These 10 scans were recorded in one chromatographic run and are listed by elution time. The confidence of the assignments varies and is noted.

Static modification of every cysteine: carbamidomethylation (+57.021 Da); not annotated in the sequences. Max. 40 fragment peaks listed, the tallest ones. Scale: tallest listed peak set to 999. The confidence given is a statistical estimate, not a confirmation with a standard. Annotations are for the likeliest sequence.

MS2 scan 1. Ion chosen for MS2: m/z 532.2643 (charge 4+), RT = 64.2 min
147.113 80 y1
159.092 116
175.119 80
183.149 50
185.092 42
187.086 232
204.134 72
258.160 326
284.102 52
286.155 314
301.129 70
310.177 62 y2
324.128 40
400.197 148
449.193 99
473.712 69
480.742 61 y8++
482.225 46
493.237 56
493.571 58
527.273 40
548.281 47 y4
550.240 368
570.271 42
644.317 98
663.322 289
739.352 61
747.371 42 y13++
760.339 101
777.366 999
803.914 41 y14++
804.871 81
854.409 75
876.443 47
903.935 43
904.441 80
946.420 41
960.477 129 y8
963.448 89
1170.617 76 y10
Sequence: AAETGSLEGHPLPSIDHTYK as its M+3 isotope
Assignment confidence: 90%
Calculated monoisotopic mass: 2122.0331 Da
Cleavages seen: 7 of 19
Protein: Aldehyde dehydrogenase domain-containing protein (NEMVEDRAFT_v1g235302, A7SDD6)

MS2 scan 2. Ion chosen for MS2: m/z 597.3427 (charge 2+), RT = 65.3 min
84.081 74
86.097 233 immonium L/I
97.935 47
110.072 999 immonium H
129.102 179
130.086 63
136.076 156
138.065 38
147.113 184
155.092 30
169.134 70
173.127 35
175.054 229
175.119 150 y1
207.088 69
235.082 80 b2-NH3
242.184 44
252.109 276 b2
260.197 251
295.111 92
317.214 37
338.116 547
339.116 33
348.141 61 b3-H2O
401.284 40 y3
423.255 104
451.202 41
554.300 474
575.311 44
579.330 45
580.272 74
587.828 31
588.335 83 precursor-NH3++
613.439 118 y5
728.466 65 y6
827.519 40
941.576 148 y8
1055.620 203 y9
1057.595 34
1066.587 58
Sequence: HNNVDLVIIR as its M+1 isotope
Assignment confidence: 99%
Calculated monoisotopic mass: 1191.6724 Da
Cleavages seen: 6 of 9
Protein: Isocitrate dehydrogenase [NAD] subunit, mitochondrial (NEMVEDRAFT_v1g245762, A7SJV9)

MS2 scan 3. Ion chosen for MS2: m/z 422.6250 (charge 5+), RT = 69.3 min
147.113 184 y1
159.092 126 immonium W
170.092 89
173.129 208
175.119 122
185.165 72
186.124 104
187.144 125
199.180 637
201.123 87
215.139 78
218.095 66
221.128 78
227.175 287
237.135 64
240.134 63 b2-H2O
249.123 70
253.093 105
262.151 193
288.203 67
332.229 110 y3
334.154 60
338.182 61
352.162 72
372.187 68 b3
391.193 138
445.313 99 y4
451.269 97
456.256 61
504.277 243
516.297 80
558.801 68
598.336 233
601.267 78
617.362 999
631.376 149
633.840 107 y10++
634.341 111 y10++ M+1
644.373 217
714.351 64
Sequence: KENEELVHDVHFWIGKK as its M+1 isotope
Assignment confidence: 75%
Not ruled out: other (confidence 25%)

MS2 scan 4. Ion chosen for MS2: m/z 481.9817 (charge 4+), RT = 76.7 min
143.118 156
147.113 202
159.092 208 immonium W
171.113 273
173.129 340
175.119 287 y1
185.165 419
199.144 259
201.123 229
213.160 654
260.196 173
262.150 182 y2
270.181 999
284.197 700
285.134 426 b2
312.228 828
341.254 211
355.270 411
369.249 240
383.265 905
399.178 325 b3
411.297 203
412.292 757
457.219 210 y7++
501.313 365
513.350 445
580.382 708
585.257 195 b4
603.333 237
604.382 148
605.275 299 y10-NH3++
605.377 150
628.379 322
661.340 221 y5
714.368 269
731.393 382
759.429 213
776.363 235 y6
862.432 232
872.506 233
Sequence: FHNWLQNAHDWNVSR as its M+1 isotope
Assignment confidence: 98%
Calculated monoisotopic mass: 1922.8925 Da
Cleavages seen: 8 of 14
Protein: Isoleucine--tRNA ligase, cytoplasmic (NEMVEDRAFT_v1g168885, A7SCA3)

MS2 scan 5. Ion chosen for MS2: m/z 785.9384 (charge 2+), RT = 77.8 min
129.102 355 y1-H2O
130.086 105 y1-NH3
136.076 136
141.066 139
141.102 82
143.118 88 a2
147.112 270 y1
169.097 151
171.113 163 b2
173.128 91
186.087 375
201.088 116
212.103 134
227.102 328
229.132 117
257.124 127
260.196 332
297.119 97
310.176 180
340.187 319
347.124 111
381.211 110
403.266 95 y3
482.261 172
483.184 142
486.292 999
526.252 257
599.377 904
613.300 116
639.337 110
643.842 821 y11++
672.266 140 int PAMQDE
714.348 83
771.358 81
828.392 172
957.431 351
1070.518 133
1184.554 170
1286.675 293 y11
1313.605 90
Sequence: GLIPAMQDEVIKQK as its M+1 isotope
Assignment confidence: 65%
Not ruled out: other (confidence 35%)

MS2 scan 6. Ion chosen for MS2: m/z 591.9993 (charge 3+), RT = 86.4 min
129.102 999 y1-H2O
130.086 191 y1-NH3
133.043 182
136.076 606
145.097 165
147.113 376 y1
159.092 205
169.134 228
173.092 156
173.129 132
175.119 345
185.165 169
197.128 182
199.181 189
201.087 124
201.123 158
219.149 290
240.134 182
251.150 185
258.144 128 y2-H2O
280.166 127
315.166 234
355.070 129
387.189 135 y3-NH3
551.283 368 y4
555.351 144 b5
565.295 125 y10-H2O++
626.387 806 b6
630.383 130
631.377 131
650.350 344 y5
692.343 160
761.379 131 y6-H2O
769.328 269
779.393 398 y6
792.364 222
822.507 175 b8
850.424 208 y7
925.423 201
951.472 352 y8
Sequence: KIAELAPVTAEVFQEK as its M+1 isotope
Assignment confidence: 99%
Calculated monoisotopic mass: 1771.9720 Da
Cleavages seen: 8 of 15
Protein: C2H2-type domain-containing protein (NEMVEDRAFT_v1g184519, A7S1H2)

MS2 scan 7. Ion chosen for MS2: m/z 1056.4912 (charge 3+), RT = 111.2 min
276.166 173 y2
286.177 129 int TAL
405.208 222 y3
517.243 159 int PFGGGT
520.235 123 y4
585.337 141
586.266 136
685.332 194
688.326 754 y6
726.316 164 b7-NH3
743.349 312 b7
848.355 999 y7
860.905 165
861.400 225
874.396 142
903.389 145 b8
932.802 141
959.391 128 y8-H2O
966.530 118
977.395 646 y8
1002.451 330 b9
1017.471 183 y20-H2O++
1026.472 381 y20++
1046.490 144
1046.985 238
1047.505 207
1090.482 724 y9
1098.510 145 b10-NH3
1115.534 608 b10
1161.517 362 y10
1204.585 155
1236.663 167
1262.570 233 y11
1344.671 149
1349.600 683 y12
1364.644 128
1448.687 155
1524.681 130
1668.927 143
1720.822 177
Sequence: AAVQCNVCVIPFGGGTSVSTALECPADETR as its M+1 isotope
Assignment confidence: 99%
Calculated monoisotopic mass: 3165.4529 Da
Cleavages seen: 14 of 29
Protein: Alkylglycerone-phosphate synthase (NEMVEDRAFT_v1g240794, A7RUJ7)

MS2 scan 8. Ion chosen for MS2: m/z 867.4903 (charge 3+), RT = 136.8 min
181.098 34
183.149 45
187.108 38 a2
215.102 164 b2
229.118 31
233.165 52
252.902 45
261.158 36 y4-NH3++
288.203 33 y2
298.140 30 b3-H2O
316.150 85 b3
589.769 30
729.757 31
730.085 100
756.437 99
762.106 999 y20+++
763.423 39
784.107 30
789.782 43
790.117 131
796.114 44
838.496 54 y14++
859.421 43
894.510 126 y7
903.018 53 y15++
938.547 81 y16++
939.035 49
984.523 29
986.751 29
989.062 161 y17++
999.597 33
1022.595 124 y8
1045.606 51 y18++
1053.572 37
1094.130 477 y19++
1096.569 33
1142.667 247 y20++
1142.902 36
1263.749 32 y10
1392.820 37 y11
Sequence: VDTPPLTAEGLLEQIKENIHLLR as its M+1 isotope
Assignment confidence: 99%
Calculated monoisotopic mass: 2598.4381 Da
Cleavages seen: 13 of 22
Protein: 39S ribosomal protein L41, mitochondrial (NEMVEDRAFT_v1g233671, A7SWI0)

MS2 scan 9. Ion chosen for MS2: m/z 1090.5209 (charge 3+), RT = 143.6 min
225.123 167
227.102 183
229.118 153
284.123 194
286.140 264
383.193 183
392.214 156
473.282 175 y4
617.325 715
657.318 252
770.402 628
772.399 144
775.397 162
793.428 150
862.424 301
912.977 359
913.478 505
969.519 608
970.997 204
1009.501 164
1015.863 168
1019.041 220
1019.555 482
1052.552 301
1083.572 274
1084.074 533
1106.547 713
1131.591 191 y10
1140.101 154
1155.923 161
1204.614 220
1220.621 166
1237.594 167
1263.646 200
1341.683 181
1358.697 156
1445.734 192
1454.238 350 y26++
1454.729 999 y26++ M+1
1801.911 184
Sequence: CSNLCTEIVEYSAPDEVAVCNLASIALNR as its M+1 isotope
Assignment confidence: 30%
Not ruled out: other (confidence 70%)

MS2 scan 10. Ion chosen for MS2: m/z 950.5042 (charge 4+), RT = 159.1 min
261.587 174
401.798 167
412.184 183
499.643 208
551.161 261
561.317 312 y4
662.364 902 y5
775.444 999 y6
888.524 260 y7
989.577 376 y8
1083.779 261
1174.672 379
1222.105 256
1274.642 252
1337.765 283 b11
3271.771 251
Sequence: VLKPPQWDILFPKSGPPTTAEDYDITLLTCLLR as its M+1 isotope
Assignment confidence: 55%
Not ruled out: VLKPPQ(+0.98)WDILFPKSGPPTTAEDYDITLLTCLLR (confidence 5%); other (confidence 40%)
Deamidation and a 13C precursor both add about 1 Da.

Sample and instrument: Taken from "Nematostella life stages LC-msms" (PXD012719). This sample is of Nematostella vectensis origin. The enzyme used for digestion was trypsin. The instrument was Q Exactive, and the fragmentation method was HCD.